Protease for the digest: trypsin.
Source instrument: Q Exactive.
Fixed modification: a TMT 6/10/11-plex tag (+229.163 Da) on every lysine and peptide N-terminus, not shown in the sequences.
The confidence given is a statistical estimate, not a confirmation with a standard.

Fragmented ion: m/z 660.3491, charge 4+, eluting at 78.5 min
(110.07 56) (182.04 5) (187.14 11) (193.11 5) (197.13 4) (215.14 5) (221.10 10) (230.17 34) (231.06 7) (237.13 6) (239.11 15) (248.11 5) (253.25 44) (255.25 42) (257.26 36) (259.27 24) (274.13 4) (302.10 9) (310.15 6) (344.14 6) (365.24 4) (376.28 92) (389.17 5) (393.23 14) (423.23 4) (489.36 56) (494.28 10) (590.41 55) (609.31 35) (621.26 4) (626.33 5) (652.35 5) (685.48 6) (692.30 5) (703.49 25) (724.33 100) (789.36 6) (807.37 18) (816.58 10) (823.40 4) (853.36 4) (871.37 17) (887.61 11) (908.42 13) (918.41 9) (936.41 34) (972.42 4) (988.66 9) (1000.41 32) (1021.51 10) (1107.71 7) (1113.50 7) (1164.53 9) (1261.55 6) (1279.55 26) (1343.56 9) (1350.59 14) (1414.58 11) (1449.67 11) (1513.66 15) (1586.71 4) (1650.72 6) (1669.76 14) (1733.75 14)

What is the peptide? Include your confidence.
YTDDM[+15.9949]ELDDAVHTAILTLK [almost certain]

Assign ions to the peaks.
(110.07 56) [H immonium] (182.04 5) [none] (187.14 11) [int(LT-CO)] (193.11 5) [none] (197.13 4) [int(LT-H2O)] (215.14 5) [int(LT)] (221.10 10) [int(HT-H2O)] (230.17 34) [intact tag] (231.06 7) [int(DD)] (237.13 6) [int(VH)] (239.11 15) [int(HT)] (248.11 5) [none] (253.25 44) [none] (255.25 42) [none] (257.26 36) [none] (259.27 24) [none] (274.13 4) [none] (302.10 9) [int(DDA)] (310.15 6) [int(HTA)] (344.14 6) [int(LDD)] (365.24 4) [a1] (376.28 92) [y1] (389.17 5) [none] (393.23 14) [b1] (423.23 4) [int(HTAI)] (489.36 56) [y2] (494.28 10) [b2] (590.41 55) [y3] (609.31 35) [b3] (621.26 4) [none] (626.33 5) [none] (652.35 5) [none] (685.48 6) [y4-H2O] (692.30 5) [none] (703.49 25) [y4] (724.33 100) [b4] (789.36 6) [none] (807.37 18) [b5-CH4SO] (816.58 10) [y5] (823.40 4) [none] (853.36 4) [b5-H2O] (871.37 17) [b5] (887.61 11) [y6] (908.42 13) [none] (918.41 9) [none] (936.41 34) [b6-CH4SO] (972.42 4) [a6] (988.66 9) [y7] (1000.41 32) [b6] (1021.51 10) [none] (1107.71 7) [y8-H2O] (1113.50 7) [b7] (1164.53 9) [b8-CH4SO] (1261.55 6) [none] (1279.55 26) [b9-CH4SO] (1343.56 9) [b9] (1350.59 14) [b10-CH4SO] (1414.58 11) [b10] (1449.67 11) [b11-CH4SO] (1513.66 15) [b11] (1586.71 4) [b12-CH4SO] (1650.72 6) [b12] (1669.76 14) [none] (1733.75 14) [b13-H2O]

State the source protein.
Proteasome subunit alpha type (KIW84_010262, A0A9D4YJD4, Pisum sativum), residues 178 to 196.